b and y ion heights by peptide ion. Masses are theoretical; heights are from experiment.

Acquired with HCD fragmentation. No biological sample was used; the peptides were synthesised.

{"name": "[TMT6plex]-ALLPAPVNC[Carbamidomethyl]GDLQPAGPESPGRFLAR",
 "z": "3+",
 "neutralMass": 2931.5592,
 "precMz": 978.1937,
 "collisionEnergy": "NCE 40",
 "mzs": [175.119, 246.156, 301.207, 359.240, 408.746, 414.291, 452.262, 506.309, 527.375, 565.309, 593.820, 624.428, 629.339, 662.410, 677.865, 695.465, 741.894, 798.436, 816.484, 891.586, 903.516, 964.476, 1005.629, 1021.497, 1119.558, 1129.611, 1155.076, 1186.633, 1203.603, 1257.670, 1260.145, 1337.708, 1354.723, 1450.793, 1578.851, 1595.865],
 "intensities": [270, 40, 739, 30, 30, 999, 100, 80, 859, 30, 40, 80, 10, 10, 170, 569, 20, 200, 40, 80, 70, 10, 40, 20, 50, 20, 10, 30, 110, 10, 10, 250, 80, 20, 20, 20],
 "ann": ["y1", "y2", "b1", "y3", "y7^2", "b2", "y8^2", "y4", "b3", "y10^2", "y11^2", "b4", "y12^2", "y5", "y13^2", "b5", "y14^2", "y15^2", "y7", "b7", "y8", "y18^2", "b8", "y19^2", "y21^2", "y10", "y22^2", "y11", "y23^2", "y12", "y24^2", "b11", "y13", "b12", "b13", "y15"]}

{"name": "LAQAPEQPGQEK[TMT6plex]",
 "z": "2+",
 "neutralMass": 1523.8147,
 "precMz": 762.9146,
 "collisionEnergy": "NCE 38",
 "mzs": [185.128, 313.187, 376.276, 384.224, 458.258, 505.318, 571.306, 606.825, 610.320, 633.377, 690.398, 738.378, 787.451, 915.510, 1044.552, 1141.605, 1212.642],
 "intensities": [100, 300, 170, 90, 20, 130, 90, 20, 20, 50, 110, 10, 999, 60, 40, 270, 40],
 "ann": ["b2", "b3", "y1", "b4", "y6^2", "y2", "y8^2", "y9^2", "b6", "y3", "y4", "b7", "y5", "y6", "y7", "y8", "y9"]}

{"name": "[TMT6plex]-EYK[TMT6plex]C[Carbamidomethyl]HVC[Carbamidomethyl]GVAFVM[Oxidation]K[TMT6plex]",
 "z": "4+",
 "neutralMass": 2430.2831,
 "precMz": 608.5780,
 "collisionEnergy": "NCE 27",
 "mzs": [262.159, 311.693, 376.276, 385.228, 392.879, 420.746, 425.902, 479.246, 498.253, 520.286, 522.276, 523.311, 531.276, 554.955, 588.815, 603.978, 622.380, 628.341, 637.000, 637.345, 638.350, 686.012, 718.365, 746.876, 769.448, 796.410, 831.928, 840.485, 905.463, 954.997, 955.514],
 "intensities": [80, 220, 240, 120, 60, 40, 40, 110, 330, 30, 300, 559, 500, 999, 170, 220, 210, 20, 50, 60, 110, 10, 20, 60, 90, 110, 230, 60, 130, 20, 20],
 "ann": ["y2^2", "y3^2", "y1", "y4^2", "b5^3", "y5^2", "b6^3", "b7^3", "b8^3", "b4^2", "b2", "y2", "b9^3", "b10^3", "b5^2", "b11^3", "y3", "y9^2", "b12^3", "y12^3", "b6^2", "b13^3", "b7^2", "b8^2", "y4", "b9^2", "b10^2", "y5", "b11^2", "b12^2", "y12^2"]}

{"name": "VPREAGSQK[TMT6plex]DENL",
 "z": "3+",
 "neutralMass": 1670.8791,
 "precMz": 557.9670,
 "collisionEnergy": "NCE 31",
 "mzs": [132.102, 197.128, 246.145, 349.185, 413.214, 553.309, 591.843, 610.331, 649.357, 697.363, 713.878, 770.899, 786.913, 847.472],
 "intensities": [120, 30, 200, 40, 70, 60, 649, 90, 589, 80, 999, 659, 200, 60],
 "ann": ["y1", "b2", "y2", "b7^2", "b8^2", "b5", "b9^2", "b6", "b10^2", "b7", "b11^2", "b12^2", "y12^2", "y5"]}

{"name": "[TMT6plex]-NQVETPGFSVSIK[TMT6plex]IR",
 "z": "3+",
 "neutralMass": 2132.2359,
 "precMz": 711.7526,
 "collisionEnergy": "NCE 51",
 "mzs": [175.119, 288.203, 344.213, 472.272, 571.340, 645.461, 700.383, 801.430, 845.577, 955.505, 1031.677, 1235.767, 1332.820],
 "intensities": [345, 54, 599, 999, 327, 18, 327, 109, 54, 36, 18, 18, 18],
 "ann": ["y1", "y2", "b1", "b2", "b3", "y3", "b4", "b5", "y5", "b7", "y7", "y9", "y10"]}

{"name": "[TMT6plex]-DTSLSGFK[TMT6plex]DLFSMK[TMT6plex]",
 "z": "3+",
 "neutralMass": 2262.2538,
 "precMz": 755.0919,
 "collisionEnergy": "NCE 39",
 "mzs": [345.197, 376.276, 446.245, 507.316, 533.277, 594.348, 646.361, 647.874, 663.896, 705.387, 737.431, 741.417, 761.930, 765.941, 790.414, 809.457, 835.464, 854.501, 865.999, 878.980, 909.515, 937.483, 944.500, 960.039, 969.528],
 "intensities": [500, 649, 180, 240, 270, 430, 210, 140, 90, 999, 80, 350, 220, 90, 100, 140, 150, 370, 90, 90, 90, 90, 50, 130, 140],
 "ann": ["b1", "y1", "b2", "y2", "b3", "y3", "b4", "b8^2", "y7^2", "b9^2", "y8^2", "y4", "b10^2", "y9^2", "b6", "y10^2", "b11^2", "y5", "y11^2", "b12^2", "y12^2", "b7", "b13^2", "y13^2", "y6"]}

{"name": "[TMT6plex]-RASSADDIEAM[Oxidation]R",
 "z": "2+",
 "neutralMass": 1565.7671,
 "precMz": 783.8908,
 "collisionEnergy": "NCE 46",
 "mzs": [175.119, 386.271, 409.222, 466.735, 523.277, 587.799, 623.317, 702.410, 817.437, 932.464, 1045.548, 1174.590],
 "intensities": [699, 220, 300, 999, 90, 120, 50, 50, 350, 669, 50, 140],
 "ann": ["y1", "b1", "b6^2", "b7^2", "b8^2", "b9^2", "b10^2", "b5", "b6", "b7", "b8", "b9"]}

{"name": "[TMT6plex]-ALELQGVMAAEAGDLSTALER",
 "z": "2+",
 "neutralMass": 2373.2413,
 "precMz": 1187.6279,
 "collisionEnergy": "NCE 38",
 "mzs": [175.119, 301.207, 304.162, 414.291, 417.246, 488.283, 543.334, 589.330, 656.418, 676.362, 784.477, 789.446, 841.498, 904.473, 940.567, 961.495, 1032.532, 1071.607, 1142.644, 1161.575, 1213.681, 1232.612, 1303.649, 1342.724, 1413.761, 1434.689, 1533.758, 1585.809, 1590.779, 1718.838, 1831.922],
 "intensities": [320, 509, 40, 400, 40, 80, 999, 50, 410, 80, 390, 739, 430, 30, 320, 80, 190, 170, 100, 60, 80, 120, 150, 60, 40, 200, 50, 50, 160, 40, 30],
 "ann": ["y1", "b1", "y2", "b2", "y3", "y4", "b3", "y5", "b4", "y6", "b5", "y7", "b6", "y8", "b7", "y9", "y10", "b8", "b9", "y11", "b10", "y12", "y13", "b11", "b12", "y14", "y15", "b14", "y16", "y17", "y18"]}

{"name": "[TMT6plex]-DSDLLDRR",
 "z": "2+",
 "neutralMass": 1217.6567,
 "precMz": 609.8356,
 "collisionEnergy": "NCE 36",
 "mzs": [175.119, 331.220, 336.711, 345.197, 432.229, 437.741, 522.780, 547.256, 660.340, 672.415, 773.424, 874.474, 888.451, 1044.552],
 "intensities": [999, 360, 20, 180, 30, 100, 260, 470, 140, 70, 120, 50, 589, 240],
 "ann": ["y1", "y2", "y5^2", "b1", "b2", "y7^2", "b7^2", "b3", "b4", "y5", "b5", "y7", "b6", "b7"]}

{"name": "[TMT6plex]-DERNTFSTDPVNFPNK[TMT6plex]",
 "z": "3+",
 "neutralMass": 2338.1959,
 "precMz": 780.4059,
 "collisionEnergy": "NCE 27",
 "mzs": [294.189, 315.674, 345.197, 367.724, 372.696, 376.276, 423.219, 474.240, 490.319, 496.754, 540.270, 587.371, 590.793, 648.307, 696.833, 734.440, 746.367, 803.389, 848.483, 876.923, 947.551, 992.500, 998.010, 1044.604, 1180.580, 1295.607, 1491.728, 1605.771],
 "intensities": [110, 20, 90, 20, 10, 210, 20, 20, 110, 20, 30, 659, 30, 999, 120, 130, 80, 180, 140, 40, 20, 10, 20, 210, 10, 180, 10, 20],
 "ann": ["y3^2", "b3^2", "b1", "y4^2", "b4^2", "y1", "b5^2", "b2", "y2", "b6^2", "b7^2", "y3", "b8^2", "b9^2", "b10^2", "y4", "b11^2", "b12^2", "y5", "b13^2", "y6", "b6", "y15^2", "y7", "b8", "b9", "b11", "b12"]}